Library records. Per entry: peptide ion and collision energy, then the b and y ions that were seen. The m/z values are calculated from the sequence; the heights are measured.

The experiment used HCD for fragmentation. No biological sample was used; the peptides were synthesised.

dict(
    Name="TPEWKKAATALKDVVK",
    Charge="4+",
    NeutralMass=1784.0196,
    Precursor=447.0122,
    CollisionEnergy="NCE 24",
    msms=[(147.113,844,"y1"),(199.108,516,"b2"),(230.642,36,"y4^2+"),(246.181,138,"y2"),(294.689,212,"y5^2+"),(321.666,84,"b5^2+"),(328.150,188,"b3"),(345.250,295,"y3"),(351.231,71,"y6^2+"),(381.908,531,"y11^3+"),(385.713,277,"b6^2+"),(386.750,63,"y7^2+"),(421.232,213,"b7^2+"),(424.606,149,"y12^3+"),(437.274,155,"y8^2+"),(456.751,127,"b8^2+"),(460.277,761,"y4"),(472.792,170,"y9^2+"),(480.933,571,"b13^3+"),(486.633,787,"y13^3+"),(507.274,73,"b9^2+"),(508.311,825,"y10^2+"),(513.956,424,"b14^3+"),(529.647,2014,"y14^3+"),(542.793,549,"b10^2+"),(546.979,681,"b15^3+"),(561.998,10000,"y15^3+"),(572.358,398,"y11^2+"),(588.372,335,"y5"),(599.335,515,"b11^2+"),(642.325,71,"b5"),(663.382,122,"b12^2+"),(720.896,166,"b13^2+"),(729.446,181,"y13^2+"),(770.420,244,"b6"),(770.430,244,"b14^2+")]
)

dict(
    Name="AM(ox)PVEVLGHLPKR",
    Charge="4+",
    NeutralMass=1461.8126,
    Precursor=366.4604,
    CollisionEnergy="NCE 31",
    msms=[(175.119,4937,"y1"),(219.080,2749,"b2"),(257.179,195,"y4^2+"),(274.177,634,"y7^3+"),(303.214,1064,"y2"),(316.133,202,"b3"),(325.708,3835,"y5^2+"),(354.219,7139,"y6^2+"),(383.236,776,"y10^3+"),(400.267,10000,"y3"),(410.761,6816,"y7^2+"),(415.201,2590,"b4"),(415.587,340,"y11^3+"),(460.295,1854,"y8^2+"),(513.351,6323,"y4"),(524.817,703,"y9^2+"),(544.244,1469,"b5"),(574.351,444,"y10^2+"),(643.312,361,"b6"),(650.410,898,"y5"),(707.431,2935,"y6"),(820.515,574,"y7")]
)

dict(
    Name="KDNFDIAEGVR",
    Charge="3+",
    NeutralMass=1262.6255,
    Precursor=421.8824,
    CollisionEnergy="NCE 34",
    msms=[(175.119,9836,"y1"),(331.209,8341,"y3"),(358.172,1135,"b3"),(460.251,10000,"y4"),(505.241,1006,"b4"),(531.289,8977,"y5"),(620.267,8852,"b5"),(644.373,1071,"y6"),(733.352,1029,"b6")]
)

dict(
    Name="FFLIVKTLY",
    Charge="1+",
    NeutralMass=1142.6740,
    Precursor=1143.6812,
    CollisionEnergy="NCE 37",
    msms=[(182.081,131,"y1"),(295.144,10000,"b2"),(408.228,4685,"b3"),(521.312,361,"b4"),(524.308,215,"y4"),(620.381,142,"b5"),(849.523,214,"b7"),(849.544,214,"y7")]
)

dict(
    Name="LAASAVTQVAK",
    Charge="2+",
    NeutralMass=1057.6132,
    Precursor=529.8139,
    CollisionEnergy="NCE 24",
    msms=[(147.113,1924,"y1"),(185.128,10000,"b2"),(218.150,1292,"y2"),(256.166,3030,"b3"),(317.218,554,"y3"),(343.198,1167,"b4"),(402.235,892,"y8^2+"),(414.235,1443,"b5"),(437.753,1566,"y9^2+"),(513.303,743,"b6"),(546.325,3286,"y5"),(614.351,461,"b7"),(645.393,4082,"y6"),(716.430,3545,"y7"),(803.462,5195,"y8"),(874.499,9907,"y9"),(945.536,2388,"y10")]
)

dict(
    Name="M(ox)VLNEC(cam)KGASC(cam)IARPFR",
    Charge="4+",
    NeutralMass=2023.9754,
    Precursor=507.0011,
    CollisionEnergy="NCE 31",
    msms=[(175.119,1249,"y1"),(247.111,756,"b2"),(419.240,421,"y3"),(460.250,564,"y7^2+"),(474.908,2559,"y12^3+"),(503.766,1825,"y8^2+"),(517.922,739,"y13^3+"),(539.285,1240,"y9^2+"),(555.936,6177,"y14^3+"),(567.795,9429,"y10^2+"),(593.631,10000,"y15^3+"),(626.654,2683,"y16^3+"),(631.843,2220,"y11^2+"),(711.858,1993,"y12^2+"),(776.380,1093,"y13^2+")]
)